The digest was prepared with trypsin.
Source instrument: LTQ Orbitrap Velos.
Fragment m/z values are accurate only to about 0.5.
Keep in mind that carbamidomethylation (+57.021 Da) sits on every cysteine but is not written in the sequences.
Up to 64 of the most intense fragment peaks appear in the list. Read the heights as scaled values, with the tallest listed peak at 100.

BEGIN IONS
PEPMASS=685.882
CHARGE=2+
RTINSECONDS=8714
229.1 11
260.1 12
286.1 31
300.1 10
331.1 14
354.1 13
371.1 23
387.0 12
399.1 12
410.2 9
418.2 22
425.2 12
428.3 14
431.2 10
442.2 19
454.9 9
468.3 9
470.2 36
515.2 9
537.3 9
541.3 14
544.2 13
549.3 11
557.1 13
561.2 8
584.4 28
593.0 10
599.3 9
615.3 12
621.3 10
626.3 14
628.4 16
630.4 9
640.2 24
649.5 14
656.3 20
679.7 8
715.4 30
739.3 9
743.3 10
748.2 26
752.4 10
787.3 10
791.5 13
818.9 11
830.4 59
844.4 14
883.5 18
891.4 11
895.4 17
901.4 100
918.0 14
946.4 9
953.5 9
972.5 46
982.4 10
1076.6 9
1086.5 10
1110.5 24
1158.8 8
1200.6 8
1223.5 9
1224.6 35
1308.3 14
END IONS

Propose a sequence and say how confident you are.
1. AVDLAADSPLSALK, probability 99%

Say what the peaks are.
y2 (260.1) | b3 (286.1) | y3 (331.1) | a4 (371.1) | b4 (399.1) | y4 (418.2) | a5 (442.2) | b5 (470.2) | b6 (541.3) | y6 (628.4) | b7 (656.3) | y7 (715.4) | b8 (743.3) | y8 (830.4) | y9 (901.4) | b10 (953.5) | y10 (972.5) | y12 (1200.6) | b13 (1224.6)

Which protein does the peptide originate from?
Ubiquitin thioesterase OTU (LdCL_360070200, A0A3S7XC16), residues 171 to 184; it is shared, with other genes numbering 3.

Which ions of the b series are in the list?
b3, b4, b5, b6, b7, b8, b10 and b13.

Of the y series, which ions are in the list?
y2, y3, y4, y6, y7, y8, y9, y10 and y12.